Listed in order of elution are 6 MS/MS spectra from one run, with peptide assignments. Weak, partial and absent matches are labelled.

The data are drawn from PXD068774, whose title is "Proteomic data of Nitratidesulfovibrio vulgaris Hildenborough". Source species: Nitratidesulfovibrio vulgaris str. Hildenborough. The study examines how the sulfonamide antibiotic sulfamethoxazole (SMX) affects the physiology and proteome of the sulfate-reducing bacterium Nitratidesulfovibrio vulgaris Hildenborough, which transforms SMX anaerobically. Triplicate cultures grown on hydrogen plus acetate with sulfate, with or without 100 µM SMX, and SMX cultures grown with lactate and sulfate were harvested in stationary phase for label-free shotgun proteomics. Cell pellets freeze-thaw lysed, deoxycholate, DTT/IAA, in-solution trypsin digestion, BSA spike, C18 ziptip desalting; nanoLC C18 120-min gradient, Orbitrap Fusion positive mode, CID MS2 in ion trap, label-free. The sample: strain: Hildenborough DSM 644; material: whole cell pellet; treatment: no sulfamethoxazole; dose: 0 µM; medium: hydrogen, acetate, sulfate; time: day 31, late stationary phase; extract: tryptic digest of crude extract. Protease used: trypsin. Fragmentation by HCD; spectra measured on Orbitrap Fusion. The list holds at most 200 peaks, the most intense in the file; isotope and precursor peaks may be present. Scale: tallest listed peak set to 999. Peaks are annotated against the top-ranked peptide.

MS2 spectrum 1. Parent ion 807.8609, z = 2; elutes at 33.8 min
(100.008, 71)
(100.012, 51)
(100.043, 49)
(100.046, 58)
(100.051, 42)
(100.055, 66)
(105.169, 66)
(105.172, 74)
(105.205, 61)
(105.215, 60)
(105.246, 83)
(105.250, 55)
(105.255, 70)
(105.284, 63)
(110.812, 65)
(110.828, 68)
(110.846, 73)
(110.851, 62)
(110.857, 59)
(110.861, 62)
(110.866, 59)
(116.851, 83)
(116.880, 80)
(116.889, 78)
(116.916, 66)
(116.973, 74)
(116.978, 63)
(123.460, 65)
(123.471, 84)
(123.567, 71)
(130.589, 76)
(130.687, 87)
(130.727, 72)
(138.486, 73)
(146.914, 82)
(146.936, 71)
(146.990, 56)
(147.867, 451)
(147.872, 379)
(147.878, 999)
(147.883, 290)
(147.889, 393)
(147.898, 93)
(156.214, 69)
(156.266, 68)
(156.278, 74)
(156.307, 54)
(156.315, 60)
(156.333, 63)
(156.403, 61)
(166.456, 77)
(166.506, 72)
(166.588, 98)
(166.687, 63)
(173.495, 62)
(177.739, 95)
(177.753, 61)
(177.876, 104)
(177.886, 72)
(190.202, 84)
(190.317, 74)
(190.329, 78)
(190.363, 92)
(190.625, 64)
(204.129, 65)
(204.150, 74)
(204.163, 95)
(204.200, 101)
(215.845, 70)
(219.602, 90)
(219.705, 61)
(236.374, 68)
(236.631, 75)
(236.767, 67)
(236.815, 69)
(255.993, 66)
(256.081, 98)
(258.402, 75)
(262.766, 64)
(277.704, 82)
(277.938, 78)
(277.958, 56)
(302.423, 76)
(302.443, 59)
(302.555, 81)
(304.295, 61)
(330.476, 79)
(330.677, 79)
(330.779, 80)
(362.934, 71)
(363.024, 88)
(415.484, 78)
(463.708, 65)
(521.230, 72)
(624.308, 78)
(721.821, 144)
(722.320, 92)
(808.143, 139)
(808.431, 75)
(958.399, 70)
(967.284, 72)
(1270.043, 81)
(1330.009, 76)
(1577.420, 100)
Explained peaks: no assignments
Rank 1: no confident match

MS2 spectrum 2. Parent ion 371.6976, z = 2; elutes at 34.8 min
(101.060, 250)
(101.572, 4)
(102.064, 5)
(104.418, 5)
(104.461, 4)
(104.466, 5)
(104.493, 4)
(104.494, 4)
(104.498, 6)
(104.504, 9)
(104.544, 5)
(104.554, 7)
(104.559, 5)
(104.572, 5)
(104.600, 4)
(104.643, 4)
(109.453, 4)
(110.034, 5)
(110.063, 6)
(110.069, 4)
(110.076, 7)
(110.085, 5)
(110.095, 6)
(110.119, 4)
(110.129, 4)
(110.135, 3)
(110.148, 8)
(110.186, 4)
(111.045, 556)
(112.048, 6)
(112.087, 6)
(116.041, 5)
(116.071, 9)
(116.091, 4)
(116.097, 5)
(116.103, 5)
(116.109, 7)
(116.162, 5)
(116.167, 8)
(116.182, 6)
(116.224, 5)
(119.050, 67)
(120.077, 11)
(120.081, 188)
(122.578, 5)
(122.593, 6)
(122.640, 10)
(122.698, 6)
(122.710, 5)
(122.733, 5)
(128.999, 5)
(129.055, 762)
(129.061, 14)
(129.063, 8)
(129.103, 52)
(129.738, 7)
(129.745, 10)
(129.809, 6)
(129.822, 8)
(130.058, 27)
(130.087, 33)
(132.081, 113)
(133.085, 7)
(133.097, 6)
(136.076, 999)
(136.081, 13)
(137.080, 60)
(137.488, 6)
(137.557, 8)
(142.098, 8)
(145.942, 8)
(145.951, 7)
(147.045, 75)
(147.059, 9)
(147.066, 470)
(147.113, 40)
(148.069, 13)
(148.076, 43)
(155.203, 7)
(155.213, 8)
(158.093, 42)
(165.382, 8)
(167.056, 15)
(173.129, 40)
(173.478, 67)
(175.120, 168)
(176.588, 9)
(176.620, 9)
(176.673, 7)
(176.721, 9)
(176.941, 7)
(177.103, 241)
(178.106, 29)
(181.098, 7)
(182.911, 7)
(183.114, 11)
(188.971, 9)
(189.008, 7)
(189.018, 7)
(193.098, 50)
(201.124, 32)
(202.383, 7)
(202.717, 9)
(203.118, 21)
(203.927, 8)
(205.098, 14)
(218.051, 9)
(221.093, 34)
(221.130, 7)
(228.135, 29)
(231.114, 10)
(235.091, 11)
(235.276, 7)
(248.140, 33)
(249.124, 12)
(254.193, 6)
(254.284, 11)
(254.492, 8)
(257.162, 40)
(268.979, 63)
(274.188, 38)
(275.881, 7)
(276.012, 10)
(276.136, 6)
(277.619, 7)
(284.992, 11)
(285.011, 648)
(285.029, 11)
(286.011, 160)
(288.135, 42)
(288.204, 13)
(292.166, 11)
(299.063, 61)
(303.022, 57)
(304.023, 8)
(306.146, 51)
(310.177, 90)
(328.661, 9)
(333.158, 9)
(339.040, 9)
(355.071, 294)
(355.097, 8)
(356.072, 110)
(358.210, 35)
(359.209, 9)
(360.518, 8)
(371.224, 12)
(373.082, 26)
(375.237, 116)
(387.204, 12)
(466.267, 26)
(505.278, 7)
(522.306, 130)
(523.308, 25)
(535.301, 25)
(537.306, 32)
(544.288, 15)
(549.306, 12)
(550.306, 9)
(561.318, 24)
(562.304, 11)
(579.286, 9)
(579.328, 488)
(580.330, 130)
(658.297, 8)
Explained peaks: no assignments
Rank 1: no confident match

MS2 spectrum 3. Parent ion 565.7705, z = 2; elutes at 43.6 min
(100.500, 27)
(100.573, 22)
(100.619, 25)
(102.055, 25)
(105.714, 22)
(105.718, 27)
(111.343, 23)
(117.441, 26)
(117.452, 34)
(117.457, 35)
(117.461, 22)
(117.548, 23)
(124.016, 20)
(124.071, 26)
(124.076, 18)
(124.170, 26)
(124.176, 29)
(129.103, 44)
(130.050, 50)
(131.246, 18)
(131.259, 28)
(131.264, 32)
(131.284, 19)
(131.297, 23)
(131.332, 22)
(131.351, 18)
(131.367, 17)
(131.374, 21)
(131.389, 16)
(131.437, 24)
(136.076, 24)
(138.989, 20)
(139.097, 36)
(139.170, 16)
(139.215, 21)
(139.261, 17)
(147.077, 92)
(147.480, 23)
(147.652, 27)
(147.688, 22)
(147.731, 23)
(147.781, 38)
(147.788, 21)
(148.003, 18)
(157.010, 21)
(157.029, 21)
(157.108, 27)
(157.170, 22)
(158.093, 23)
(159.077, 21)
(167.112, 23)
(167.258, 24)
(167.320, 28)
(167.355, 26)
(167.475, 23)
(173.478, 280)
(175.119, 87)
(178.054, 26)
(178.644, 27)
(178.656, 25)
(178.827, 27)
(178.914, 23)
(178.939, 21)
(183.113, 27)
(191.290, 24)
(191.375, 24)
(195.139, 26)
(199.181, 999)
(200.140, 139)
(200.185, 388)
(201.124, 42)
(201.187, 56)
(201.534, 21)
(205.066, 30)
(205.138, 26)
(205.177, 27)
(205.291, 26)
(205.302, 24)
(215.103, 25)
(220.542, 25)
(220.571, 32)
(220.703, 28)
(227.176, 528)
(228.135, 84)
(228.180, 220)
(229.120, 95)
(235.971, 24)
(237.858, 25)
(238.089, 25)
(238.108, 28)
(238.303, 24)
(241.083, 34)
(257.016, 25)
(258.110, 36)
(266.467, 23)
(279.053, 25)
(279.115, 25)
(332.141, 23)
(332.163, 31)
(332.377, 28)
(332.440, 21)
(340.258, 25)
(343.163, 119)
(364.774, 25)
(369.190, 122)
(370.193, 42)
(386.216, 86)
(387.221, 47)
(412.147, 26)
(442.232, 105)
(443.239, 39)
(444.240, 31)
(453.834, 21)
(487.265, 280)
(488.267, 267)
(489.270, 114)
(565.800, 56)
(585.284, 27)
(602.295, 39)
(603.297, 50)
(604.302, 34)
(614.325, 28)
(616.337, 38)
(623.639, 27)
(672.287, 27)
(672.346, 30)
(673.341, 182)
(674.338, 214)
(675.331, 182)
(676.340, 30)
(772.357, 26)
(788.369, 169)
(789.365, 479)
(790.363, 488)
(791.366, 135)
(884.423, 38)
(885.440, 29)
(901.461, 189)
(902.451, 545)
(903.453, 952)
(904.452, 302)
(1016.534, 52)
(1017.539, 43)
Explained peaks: no assignments
Rank 1: not identified

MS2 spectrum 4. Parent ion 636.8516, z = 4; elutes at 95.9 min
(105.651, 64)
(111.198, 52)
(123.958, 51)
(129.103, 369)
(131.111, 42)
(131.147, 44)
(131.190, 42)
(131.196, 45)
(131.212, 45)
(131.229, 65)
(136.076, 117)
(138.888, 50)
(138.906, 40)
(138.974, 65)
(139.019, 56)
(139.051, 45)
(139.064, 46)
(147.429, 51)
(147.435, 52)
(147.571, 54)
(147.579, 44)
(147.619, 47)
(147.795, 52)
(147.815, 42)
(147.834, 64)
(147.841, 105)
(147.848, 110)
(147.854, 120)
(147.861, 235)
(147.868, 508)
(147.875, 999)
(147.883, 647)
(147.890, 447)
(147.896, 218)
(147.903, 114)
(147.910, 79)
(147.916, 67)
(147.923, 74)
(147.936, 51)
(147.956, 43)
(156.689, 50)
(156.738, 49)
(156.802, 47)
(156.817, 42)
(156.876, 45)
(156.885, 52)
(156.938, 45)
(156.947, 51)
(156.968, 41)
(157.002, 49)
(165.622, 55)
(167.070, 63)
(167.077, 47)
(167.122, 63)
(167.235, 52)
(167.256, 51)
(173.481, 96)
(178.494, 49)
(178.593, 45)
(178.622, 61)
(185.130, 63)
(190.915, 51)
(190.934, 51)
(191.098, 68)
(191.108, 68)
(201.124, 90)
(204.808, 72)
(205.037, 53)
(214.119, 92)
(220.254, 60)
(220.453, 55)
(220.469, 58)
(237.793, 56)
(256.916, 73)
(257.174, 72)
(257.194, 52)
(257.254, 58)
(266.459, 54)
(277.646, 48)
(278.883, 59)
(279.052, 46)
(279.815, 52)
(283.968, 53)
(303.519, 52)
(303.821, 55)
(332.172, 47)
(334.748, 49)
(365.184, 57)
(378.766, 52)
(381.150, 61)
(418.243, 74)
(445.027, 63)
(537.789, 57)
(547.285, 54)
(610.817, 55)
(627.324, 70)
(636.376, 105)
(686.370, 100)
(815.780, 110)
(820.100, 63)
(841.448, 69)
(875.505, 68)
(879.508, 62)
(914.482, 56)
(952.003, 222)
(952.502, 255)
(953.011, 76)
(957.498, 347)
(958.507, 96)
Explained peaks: 418.243 y4, 547.285 y5 +E, 957.498 y9, 686.370 y13^2, 952.003 y18^2, 214.119 b2 +VN, 136.076 imm. Y, 952.502 y18^2 isotope, 953.011 y18^2 2nd isotope, 958.507 y9 isotope
Rank 1: VNVSIKPSALYSQAKPVDVEGSVR as its M+1 isotope
Est. probability: 30%

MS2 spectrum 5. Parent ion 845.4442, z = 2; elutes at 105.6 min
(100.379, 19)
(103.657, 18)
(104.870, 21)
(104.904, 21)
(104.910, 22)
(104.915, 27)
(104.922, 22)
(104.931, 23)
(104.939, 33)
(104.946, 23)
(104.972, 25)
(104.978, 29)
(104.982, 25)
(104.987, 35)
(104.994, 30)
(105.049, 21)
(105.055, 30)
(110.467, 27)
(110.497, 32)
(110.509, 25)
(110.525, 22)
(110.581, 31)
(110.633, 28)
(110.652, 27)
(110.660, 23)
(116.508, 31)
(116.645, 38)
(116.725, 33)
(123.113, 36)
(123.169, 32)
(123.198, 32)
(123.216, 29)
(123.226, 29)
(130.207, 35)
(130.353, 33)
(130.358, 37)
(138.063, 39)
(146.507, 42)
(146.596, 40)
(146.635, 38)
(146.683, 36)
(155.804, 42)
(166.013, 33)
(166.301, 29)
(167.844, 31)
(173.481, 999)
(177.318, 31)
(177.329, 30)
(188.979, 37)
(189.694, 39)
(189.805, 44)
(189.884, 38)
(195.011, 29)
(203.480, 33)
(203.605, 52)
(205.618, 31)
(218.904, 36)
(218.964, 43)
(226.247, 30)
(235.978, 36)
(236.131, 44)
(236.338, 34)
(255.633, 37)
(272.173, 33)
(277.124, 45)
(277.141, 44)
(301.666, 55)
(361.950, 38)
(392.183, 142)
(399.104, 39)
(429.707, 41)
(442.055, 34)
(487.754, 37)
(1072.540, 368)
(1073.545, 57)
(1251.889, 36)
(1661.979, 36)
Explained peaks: no assignments
Rank 1: unidentified

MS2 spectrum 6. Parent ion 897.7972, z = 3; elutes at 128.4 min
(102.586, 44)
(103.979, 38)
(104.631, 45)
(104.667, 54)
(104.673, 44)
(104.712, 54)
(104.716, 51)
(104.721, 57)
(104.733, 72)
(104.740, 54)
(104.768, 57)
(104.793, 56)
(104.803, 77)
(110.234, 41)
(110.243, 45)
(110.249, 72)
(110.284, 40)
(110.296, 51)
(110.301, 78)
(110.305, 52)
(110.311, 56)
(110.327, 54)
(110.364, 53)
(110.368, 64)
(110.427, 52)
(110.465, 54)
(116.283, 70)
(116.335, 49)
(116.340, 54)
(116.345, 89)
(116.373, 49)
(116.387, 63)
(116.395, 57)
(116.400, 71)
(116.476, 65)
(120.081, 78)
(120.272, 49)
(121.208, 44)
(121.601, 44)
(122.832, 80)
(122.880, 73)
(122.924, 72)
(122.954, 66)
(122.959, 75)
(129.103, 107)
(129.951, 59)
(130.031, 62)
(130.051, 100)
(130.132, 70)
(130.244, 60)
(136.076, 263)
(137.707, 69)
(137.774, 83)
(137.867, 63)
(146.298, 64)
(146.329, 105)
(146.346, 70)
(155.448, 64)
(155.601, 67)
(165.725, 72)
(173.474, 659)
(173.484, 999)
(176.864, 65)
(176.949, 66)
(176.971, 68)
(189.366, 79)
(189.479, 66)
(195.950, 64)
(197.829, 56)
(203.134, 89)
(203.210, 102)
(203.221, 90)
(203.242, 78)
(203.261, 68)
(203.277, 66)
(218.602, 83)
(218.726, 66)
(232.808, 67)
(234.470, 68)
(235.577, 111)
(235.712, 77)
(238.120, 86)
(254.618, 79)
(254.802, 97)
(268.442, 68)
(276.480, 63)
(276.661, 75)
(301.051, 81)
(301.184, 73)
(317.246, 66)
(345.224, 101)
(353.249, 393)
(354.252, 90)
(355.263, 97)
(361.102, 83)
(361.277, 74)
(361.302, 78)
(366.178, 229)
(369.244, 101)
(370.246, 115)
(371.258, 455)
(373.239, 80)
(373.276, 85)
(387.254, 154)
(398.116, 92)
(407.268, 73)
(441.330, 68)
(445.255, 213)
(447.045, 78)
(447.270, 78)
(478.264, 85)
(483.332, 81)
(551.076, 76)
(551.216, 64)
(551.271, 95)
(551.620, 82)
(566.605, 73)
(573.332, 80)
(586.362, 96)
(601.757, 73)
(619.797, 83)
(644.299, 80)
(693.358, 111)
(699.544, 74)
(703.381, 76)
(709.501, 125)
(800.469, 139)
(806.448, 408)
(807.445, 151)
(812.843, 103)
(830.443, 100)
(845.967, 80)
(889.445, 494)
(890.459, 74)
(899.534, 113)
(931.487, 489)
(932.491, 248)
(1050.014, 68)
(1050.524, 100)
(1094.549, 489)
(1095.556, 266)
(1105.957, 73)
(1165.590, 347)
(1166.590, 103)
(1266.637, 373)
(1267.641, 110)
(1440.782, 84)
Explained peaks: no assignments
Rank 1: none found